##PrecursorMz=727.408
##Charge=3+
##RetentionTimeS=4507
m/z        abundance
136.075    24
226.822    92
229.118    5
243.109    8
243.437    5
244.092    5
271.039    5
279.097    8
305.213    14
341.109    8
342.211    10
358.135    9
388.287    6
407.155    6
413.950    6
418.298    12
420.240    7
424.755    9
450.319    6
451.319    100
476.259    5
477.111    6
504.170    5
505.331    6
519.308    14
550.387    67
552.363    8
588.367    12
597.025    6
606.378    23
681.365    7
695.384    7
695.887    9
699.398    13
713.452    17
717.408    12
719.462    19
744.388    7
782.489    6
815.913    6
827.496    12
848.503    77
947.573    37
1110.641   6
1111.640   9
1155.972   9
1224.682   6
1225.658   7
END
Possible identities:
#1 (+304.21)-ISTIEVYDQNYVK(+304.21), probability 0.99
Elemental formula: C87[13C]14H160N18[15N]4O30 | Calculated mass: 2179.2022 Da | Backbone bonds with an ion: 12 of 12 | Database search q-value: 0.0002
Peak annotations:
136.075 → Imm-Y
229.118 → int(EV)
243.109 → int(QN)
244.092 → int(DQ)
279.097 → int(YD)
305.213 → cleaved tag
358.135 → int(DQN)
407.155 → int(YDQ)
418.298 → b1
451.319 → y1
505.331 → b2
550.387 → y2
588.367 → b3-H2O
606.378 → b3
713.452 → y3
719.462 → b4
827.496 → y4
848.503 → b5
947.573 → b6
1110.641 → b7
1225.658 → b8

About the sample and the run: Cleaved with trypsin. Acquisition instrument: Orbitrap Fusion Lumos.